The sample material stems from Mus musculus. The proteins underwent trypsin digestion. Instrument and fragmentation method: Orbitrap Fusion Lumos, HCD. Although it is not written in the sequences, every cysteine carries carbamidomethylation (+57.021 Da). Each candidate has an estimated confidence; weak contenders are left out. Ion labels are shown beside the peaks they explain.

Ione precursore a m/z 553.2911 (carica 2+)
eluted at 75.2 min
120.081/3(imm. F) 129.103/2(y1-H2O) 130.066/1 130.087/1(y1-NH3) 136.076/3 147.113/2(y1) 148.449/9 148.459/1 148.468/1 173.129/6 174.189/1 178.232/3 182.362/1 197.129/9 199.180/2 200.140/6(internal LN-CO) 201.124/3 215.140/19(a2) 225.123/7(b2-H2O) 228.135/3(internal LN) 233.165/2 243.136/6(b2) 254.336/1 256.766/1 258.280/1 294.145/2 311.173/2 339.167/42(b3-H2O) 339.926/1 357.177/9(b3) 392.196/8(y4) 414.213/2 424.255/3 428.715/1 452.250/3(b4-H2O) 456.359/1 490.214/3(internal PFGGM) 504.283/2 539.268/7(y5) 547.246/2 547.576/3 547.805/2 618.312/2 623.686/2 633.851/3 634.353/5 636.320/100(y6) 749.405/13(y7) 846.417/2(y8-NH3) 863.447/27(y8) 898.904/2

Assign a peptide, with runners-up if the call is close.
ELNLPFGGMK
Match confidence: 99%

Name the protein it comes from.
2-aminomuconic semialdehyde dehydrogenase (Aldh8a1, Q8BH00), residues 452 to 461.